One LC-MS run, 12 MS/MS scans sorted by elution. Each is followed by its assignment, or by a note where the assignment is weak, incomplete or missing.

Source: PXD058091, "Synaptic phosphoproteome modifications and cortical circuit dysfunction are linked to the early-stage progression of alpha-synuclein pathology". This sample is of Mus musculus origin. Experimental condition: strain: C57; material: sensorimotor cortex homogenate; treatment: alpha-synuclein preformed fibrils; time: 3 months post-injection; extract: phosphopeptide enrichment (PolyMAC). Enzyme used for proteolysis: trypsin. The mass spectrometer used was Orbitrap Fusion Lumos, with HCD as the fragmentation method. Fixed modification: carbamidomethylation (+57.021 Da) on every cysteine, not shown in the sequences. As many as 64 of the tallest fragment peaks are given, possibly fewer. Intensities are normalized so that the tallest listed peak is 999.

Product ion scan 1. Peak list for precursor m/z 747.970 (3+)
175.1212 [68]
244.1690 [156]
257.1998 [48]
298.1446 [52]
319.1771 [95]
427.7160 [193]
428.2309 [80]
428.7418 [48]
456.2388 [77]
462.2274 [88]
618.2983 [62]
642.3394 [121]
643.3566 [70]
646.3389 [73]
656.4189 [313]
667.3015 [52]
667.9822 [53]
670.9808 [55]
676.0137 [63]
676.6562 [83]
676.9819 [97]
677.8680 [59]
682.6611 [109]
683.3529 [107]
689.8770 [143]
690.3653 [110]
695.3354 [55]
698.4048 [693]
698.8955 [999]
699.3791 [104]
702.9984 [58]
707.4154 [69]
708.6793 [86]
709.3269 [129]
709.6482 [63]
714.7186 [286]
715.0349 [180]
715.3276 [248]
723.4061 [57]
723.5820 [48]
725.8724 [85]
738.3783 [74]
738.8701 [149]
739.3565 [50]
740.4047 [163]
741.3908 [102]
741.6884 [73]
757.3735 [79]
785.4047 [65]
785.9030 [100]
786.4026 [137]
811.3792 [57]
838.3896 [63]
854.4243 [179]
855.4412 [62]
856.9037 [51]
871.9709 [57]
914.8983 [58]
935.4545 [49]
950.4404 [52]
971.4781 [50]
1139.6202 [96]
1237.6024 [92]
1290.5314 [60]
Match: DS[Phospho]LS[Phospho]THTSPSQSPN[Deamidated]SVHGSR [40%]; alternatively other [60%]
Ion assignments:
175.1212  y1
298.1446  b3-H3PO4
319.1771  y3
427.7160  y8++
456.2388  y4
462.2274  y9-H2O++
618.2983  y12-H2O++
642.3394  y6
739.3565  y7-H2O
757.3735  y7
854.4243  y8
914.8983  y17-H2O++
1290.5314  b12-H3PO4

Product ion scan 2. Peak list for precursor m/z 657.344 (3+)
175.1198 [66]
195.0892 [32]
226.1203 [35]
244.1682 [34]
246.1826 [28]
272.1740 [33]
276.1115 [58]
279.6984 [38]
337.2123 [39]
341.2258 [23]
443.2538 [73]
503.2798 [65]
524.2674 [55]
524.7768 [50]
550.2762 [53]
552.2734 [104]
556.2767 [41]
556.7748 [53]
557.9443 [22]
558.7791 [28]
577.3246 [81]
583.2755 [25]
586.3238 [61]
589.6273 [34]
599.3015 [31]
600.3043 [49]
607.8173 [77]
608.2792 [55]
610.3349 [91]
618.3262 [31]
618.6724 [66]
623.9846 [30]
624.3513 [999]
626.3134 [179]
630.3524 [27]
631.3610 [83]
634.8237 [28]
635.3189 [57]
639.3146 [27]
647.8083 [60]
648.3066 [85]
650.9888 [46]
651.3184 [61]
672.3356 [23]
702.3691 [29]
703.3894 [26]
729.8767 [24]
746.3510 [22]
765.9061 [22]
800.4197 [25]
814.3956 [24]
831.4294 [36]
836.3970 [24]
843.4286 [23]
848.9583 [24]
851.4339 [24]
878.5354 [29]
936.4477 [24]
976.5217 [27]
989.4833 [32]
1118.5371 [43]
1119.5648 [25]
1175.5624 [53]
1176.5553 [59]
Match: ALRPGDLPPS[Phospho]PDDVKRR picked at isotope +1 [80%]; alternatively other [20%]
Ion assignments:
175.1198  y1
279.6984  y4++
337.2123  y5++
341.2258  b3
443.2538  y7++
610.3349  b6
624.3513  precursor-H3PO4+++
631.3610  y11-H3PO4++
765.9061  y14-H3PO4++
848.9583  b16-H3PO4++

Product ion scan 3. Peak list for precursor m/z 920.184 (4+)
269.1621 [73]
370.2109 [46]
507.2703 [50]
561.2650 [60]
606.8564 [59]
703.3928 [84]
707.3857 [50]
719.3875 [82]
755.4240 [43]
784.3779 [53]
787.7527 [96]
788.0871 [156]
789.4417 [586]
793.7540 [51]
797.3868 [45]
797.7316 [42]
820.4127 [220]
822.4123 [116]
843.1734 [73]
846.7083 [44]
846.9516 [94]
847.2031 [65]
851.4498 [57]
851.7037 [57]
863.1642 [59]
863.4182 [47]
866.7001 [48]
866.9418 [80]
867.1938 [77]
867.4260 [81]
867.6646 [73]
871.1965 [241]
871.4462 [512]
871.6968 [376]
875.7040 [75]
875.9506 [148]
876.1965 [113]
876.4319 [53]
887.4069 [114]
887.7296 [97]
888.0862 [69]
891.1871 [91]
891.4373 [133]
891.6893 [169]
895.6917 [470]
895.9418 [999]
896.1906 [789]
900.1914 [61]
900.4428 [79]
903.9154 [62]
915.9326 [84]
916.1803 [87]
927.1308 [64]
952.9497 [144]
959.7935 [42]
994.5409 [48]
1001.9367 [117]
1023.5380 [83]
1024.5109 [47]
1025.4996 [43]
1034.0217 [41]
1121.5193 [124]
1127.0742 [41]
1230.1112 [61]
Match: AQGIRPRPPPAAPAQS[Phospho]PPQS[Phospho]PAHSPPGS[Phospho]PVHTHI [45%]; alternatively AQGIRPRPPPAAPAQS[Phospho]PPQSPAHS[Phospho]PPGS[Phospho]PVHTHI [10%]; alternatively other [45%]
Ion assignments, assuming the first:
269.1621  y2
370.2109  b4
507.2703  y4
561.2650  y10++
606.8564  b12++
703.3928  y6
789.4417  b16-H3PO4++
895.6917  precursor-H3PO4++++
895.9418  precursor-H3PO4++++ M+1
896.1906  precursor-H3PO4++++ M+2
915.9326  precursor-NH3++++
916.1803  precursor-NH3++++ M+1
952.9497  y18-H3PO4++
1001.9367  y18++
1023.5380  y10-H3PO4
1034.0217  b20-H3PO4++
1121.5193  y10
1230.1112  b24-H3PO4++

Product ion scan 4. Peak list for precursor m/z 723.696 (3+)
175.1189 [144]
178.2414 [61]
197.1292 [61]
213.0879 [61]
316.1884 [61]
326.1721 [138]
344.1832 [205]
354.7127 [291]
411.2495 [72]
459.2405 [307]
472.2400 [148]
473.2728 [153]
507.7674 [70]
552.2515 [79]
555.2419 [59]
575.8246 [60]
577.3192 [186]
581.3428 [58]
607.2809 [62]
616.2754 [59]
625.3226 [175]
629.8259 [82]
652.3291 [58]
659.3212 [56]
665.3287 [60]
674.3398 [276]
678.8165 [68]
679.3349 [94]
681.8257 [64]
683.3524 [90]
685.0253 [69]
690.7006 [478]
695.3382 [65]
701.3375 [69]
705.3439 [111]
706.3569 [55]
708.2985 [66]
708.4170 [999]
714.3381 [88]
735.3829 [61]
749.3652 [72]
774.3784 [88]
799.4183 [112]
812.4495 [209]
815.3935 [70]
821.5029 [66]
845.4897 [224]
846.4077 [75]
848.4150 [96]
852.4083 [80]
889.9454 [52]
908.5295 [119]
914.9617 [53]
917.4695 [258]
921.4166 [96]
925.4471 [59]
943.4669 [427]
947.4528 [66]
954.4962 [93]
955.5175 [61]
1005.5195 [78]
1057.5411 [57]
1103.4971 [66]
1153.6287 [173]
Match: GAGHQQRLS[Phospho]PPFPLEPTQK picked at isotope +1 [80%]; alternatively other [20%]
Ion assignments:
459.2405  b9-H3PO4++
473.2728  y4
507.7674  b10-H3PO4++
577.3192  y10++
629.8259  b12-H3PO4++
678.8165  b12++
690.7006  precursor-H3PO4+++
799.4183  b15-H3PO4++
812.4495  y7
848.4150  b15++
914.9617  y15-NH3++
917.4695  b9-H3PO4
947.4528  b17++
1153.6287  y10

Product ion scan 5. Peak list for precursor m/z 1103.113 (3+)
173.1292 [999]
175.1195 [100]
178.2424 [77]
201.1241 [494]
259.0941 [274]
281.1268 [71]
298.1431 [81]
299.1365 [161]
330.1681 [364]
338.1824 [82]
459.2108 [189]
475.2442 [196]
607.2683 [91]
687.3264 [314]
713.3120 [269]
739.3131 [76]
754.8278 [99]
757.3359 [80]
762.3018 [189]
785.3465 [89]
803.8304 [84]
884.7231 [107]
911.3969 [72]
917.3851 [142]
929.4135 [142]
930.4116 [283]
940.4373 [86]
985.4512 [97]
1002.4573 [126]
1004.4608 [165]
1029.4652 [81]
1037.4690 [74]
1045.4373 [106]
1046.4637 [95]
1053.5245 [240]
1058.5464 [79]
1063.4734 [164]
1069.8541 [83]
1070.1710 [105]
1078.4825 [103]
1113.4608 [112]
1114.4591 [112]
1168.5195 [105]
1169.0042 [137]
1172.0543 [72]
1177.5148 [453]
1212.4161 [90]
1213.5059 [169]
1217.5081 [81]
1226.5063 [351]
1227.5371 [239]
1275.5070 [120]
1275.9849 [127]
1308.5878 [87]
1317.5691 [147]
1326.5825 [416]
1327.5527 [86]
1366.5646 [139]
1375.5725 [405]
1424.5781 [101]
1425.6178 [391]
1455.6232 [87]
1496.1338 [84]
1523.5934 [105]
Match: TVEEPSNPEASSSTSVT[Phospho]PDVS[Phospho]DNEPDHYR picked at isotope +1 [55%]; alternatively TVEEPSNPEASSSTS[Phospho]VTPDVS[Phospho]DNEPDHYR picked at isotope +1 [15%]; alternatively TVEEPSNPEAS[Phospho]SSTSVTPDVS[Phospho]DNEPDHYR picked at isotope +1 [10%]; alternatively TVEEPSNPEASSS[Phospho]TSVTPDVS[Phospho]DNEPDHYR picked at isotope +1 [5%]; alternatively other [15%]
Ion assignments, assuming the first:
173.1292  a2
175.1195  y1
201.1241  b2
259.0941  int EE
281.1268  int PSN-H2O
298.1431  int PEA
299.1365  int PSN
330.1681  b3
338.1824  y2
459.2108  b4
475.2442  y3
607.2683  y10-H3PO4++
687.3264  y5
713.3120  y12-H3PO4++
757.3359  b7
762.3018  y12++
930.4116  y7
1045.4373  y8
1113.4608  y20-H3PO4++
1114.4591  y9-H3PO4
1226.5063  y22-H3PO4++
1275.5070  y22++
1375.5725  y25-H3PO4++
1424.5781  y25++
1425.6178  y12-H3PO4
1523.5934  y12

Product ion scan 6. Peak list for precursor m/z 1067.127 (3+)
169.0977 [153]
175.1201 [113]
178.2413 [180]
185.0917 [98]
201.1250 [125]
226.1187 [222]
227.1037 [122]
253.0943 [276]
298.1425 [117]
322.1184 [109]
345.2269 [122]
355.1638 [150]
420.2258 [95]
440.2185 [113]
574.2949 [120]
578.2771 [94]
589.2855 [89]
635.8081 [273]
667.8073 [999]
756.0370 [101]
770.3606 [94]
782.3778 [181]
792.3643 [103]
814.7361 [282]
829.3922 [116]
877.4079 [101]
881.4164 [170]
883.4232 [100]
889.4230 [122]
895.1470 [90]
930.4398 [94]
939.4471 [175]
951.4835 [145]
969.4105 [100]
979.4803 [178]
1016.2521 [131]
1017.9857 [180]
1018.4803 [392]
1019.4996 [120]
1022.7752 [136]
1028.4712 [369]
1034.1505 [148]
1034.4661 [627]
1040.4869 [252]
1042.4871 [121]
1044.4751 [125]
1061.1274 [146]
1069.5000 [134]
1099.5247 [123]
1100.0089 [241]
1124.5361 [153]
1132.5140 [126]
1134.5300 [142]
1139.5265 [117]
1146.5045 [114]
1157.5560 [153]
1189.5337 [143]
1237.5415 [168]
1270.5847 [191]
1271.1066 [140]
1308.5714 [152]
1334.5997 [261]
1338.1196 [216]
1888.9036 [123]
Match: DHSS[Phospho]PFYSPSHN[Deamidated]GLLADHHESLDNDVAR picked at isotope +1 [85%]; alternatively other [15%]
Backbone bonds with an ion: 9 of 27
Ion assignments:
175.1201  y1
253.0943  b2
322.1184  b3-H2O
345.2269  y3
574.2949  y5
578.2771  y10++
881.4164  y16++
889.4230  y8
930.4398  y17-NH3++
1018.4803  y9
1034.1505  precursor-H3PO4+++
1042.4871  y19-NH3++
1061.1274  precursor-NH3+++
1099.5247  y20++
1134.5300  y21-NH3++
1338.1196  y24-NH3++

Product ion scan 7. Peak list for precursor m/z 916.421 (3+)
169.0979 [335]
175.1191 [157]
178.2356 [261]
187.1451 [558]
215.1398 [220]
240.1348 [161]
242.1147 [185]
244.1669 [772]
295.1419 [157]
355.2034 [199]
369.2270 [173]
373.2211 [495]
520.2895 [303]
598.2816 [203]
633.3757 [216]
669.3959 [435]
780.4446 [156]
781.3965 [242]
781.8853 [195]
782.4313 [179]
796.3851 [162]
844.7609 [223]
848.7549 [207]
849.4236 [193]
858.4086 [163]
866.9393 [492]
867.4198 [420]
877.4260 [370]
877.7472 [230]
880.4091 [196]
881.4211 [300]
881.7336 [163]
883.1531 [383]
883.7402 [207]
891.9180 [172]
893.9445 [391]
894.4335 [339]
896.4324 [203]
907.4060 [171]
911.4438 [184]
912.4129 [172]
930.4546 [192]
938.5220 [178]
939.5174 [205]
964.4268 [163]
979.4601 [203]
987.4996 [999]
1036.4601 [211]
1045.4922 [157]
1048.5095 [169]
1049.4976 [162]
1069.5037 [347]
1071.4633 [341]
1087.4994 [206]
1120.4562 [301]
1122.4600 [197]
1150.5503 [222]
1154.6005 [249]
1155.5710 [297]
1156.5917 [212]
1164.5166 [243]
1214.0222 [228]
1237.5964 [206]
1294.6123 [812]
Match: TASISSS[Phospho]PSEGTPAVGSYGCTPQSLPK picked at isotope +1 [35%]; alternatively T[Phospho]ASISSSPSEGTPAVGSYGCTPQSLPK picked at isotope +1 [10%]; alternatively TAS[Phospho]ISSSPSEGTPAVGSYGCTPQSLPK picked at isotope +1 [10%]; alternatively TASISS[Phospho]SPSEGTPAVGSYGCTPQSLPK picked at isotope +1 [10%]; alternatively other [35%]
Ion assignments, assuming the first:
242.1147  b3-H2O
244.1669  y2
355.2034  b4-H2O
669.3959  y6
781.3965  y15++
987.4996  y9
1087.4994  b12-H3PO4
1150.5503  y10
1237.5964  y11
1294.6123  y12

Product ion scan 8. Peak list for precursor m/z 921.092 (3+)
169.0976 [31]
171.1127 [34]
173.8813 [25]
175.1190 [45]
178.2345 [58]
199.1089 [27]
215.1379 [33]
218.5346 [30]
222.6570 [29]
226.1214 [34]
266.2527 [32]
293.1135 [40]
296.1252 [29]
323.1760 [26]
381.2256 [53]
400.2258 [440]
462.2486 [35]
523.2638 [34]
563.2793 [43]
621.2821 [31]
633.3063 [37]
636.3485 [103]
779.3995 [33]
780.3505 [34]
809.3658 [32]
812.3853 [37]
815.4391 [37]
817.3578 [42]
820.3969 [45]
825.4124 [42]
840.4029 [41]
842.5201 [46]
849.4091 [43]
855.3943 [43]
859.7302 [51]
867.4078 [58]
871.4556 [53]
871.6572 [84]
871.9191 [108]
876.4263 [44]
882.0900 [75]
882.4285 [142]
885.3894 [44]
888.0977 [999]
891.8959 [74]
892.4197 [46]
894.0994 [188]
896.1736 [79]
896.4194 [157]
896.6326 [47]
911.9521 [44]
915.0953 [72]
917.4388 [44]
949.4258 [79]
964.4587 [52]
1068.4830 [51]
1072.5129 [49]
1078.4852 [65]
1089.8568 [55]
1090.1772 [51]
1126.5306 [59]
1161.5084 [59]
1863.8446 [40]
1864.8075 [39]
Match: LQNLRAS[Phospho]CEALYSEMDPEERLR picked at isotope +1 [30%]; alternatively LQNLRASCEALYS[Phospho]EMDPEERLR picked at isotope +1 [25%]; alternatively other [45%]
Ion assignments, assuming the first:
175.1190  y1
222.6570  y3++
400.2258  y6++
523.2638  y8++
563.2793  b10-H3PO4++
888.0977  precursor-H3PO4+++
915.0953  precursor-NH3+++
949.4258  y15++
1863.8446  b16-H3PO4

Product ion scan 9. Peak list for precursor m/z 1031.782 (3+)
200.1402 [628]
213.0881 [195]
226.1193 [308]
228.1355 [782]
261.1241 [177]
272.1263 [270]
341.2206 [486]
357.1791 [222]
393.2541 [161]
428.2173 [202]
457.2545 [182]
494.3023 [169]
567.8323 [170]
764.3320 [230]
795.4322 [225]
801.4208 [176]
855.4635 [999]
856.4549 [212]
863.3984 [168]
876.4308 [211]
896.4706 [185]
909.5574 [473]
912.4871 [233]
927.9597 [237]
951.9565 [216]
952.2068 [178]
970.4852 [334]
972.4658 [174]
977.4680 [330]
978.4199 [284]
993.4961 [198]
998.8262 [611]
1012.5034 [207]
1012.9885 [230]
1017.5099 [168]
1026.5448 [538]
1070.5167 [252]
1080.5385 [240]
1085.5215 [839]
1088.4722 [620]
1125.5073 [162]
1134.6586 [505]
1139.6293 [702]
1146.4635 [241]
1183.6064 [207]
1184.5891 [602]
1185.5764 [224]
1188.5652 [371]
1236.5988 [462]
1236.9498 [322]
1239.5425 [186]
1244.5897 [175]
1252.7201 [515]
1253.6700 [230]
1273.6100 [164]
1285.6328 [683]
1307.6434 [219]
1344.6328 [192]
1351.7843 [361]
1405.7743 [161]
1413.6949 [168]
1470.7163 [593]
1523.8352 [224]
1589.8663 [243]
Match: NLEAPYIPDVSS[Phospho]PSDTSNFDVDDDMLR picked at isotope +1 [30%]; alternatively NLEAPYIPDVSSPSDTS[Phospho]NFDVDDDMLR picked at isotope +1 [20%]; alternatively NLEAPYIPDVS[Phospho]SPSDTSNFDVDDDMLR picked at isotope +1 [15%]; alternatively NLEAPYIPDVSSPSDT[Phospho]SNFDVDDDMLR picked at isotope +1 [10%]; alternatively other [25%]
Ion assignments, assuming the first:
200.1402  a2
228.1355  b2
357.1791  b3
428.2173  b4
764.3320  y6
801.4208  b7
863.3984  y7
978.4199  y8
1125.5073  y9
1146.4635  y20++
1239.5425  y10

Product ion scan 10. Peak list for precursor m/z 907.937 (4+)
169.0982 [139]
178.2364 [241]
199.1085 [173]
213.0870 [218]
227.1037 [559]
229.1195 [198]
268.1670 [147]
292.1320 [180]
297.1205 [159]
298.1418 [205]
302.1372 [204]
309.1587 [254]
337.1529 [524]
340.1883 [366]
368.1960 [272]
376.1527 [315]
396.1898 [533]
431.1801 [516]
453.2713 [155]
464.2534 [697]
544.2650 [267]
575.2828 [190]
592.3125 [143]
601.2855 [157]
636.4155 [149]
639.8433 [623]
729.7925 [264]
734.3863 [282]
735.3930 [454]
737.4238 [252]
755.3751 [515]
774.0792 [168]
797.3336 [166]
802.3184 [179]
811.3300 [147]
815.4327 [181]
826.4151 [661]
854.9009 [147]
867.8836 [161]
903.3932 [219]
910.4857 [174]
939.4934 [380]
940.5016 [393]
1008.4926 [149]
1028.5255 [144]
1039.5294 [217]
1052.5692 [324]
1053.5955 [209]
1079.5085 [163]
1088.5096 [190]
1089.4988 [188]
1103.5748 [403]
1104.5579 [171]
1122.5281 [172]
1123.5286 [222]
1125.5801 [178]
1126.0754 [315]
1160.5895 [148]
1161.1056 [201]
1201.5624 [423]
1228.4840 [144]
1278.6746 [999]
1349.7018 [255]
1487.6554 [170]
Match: ENIWDGVTTKTFCGTPDY[Phospho]IAPEIIAYQPYGK picked at isotope +1 [40%]; alternatively ENIWDGVTTKTFCGT[Phospho]PDYIAPEIIAYQPYGK picked at isotope +1 [20%]; alternatively ENIWDGVT[Phospho]TKTFCGTPDYIAPEIIAYQPYGK picked at isotope +1 [10%]; alternatively EN[Deamidated]IWDGVTTKTFCGTPDY[Phospho]IAPEIIAYQPYGK [10%]; alternatively other [20%]
Ion assignments, assuming the first:
298.1418  int APE
340.1883  int PEI
453.2713  int PEII
464.2534  y4
575.2828  y5-NH3
592.3125  y5
639.8433  y11++
755.3751  y6
826.4151  y7
939.4934  y8
940.5016  y8 M+1
1052.5692  y9
1278.6746  y11
1349.7018  y12

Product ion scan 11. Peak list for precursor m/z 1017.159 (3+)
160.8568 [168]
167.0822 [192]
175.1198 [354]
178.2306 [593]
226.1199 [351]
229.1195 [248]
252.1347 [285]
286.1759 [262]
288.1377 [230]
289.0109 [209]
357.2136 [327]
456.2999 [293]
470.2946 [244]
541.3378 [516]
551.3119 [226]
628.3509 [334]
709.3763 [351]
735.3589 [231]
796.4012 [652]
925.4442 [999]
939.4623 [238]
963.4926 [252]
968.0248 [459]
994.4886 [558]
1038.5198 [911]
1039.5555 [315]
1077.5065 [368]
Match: TALALAITDSELSDEEAS[Phospho]ILESGGFSVSR picked at isotope +1 [45%]; alternatively TALALAITDS[Phospho]ELSDEEASILESGGFSVSR picked at isotope +1 [15%]; alternatively TALALAITDSELS[Phospho]DEEASILESGGFSVSR picked at isotope +1 [15%]; alternatively TALALAIT[Phospho]DSELSDEEASILESGGFSVSR picked at isotope +1 [10%]
Ion assignments, assuming the first:
175.1198  y1
286.1759  b3
357.2136  b4
470.2946  b5
541.3378  b6
709.3763  y7
796.4012  y8
925.4442  y9
1038.5198  y10

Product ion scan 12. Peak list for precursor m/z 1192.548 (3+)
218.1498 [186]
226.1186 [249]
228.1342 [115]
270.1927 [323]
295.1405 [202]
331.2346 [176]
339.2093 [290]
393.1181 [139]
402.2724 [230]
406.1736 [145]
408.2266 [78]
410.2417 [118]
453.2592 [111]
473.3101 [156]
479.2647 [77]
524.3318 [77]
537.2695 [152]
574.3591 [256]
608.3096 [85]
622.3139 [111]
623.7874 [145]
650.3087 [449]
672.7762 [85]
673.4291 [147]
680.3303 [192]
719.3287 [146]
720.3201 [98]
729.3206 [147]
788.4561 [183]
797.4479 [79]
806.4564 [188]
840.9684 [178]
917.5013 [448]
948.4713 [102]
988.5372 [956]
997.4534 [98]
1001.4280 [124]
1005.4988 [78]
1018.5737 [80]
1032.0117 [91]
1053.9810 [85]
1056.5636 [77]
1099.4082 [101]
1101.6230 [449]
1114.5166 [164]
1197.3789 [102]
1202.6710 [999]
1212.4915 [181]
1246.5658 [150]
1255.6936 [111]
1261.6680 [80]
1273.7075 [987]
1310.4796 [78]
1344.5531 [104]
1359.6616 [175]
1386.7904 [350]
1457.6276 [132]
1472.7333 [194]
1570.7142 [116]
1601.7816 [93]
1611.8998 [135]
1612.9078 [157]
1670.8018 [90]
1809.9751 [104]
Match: RLS[Phospho]NVS[Phospho]S[Phospho]SGSINLLES[Phospho]PQLATLAEDVTAALAK [20%]; alternatively RLS[Phospho]NVS[Phospho]SS[Phospho]GSINLLES[Phospho]PQLATLAEDVTAALAK [15%]; alternatively RLS[Phospho]NVSS[Phospho]S[Phospho]GSINLLES[Phospho]PQLATLAEDVTAALAK [5%]; alternatively other [60%]
Ion assignments, assuming the first:
218.1498  y2
226.1186  int PQ
228.1342  int IN
270.1927  b2
331.2346  y3
393.1181  int S[Phospho]PQ
402.2724  y4
410.2417  int PQLA
453.2592  b4-H3PO4
473.3101  y5
574.3591  y6
622.3139  a5
650.3087  b5
672.7762  b12-H3PO4++
673.4291  y7
719.3287  b6-H3PO4
729.3206  b13-H3PO4++
788.4561  y8
797.4479  y16-H2O++
806.4564  y16++
840.9684  y17-H3PO4++
917.5013  y9
988.5372  y10
1018.5737  y20-H3PO4++
1101.6230  y11
1197.3789  b10-H2O
1202.6710  y12
1255.6936  y13-H2O
1273.7075  y13
1344.5531  b12-H3PO4
1386.7904  y14
1457.6276  b13-H3PO4
1570.7142  b14-H3PO4
1611.8998  y16
1612.9078  y16 M+1
1809.9751  y18-H3PO4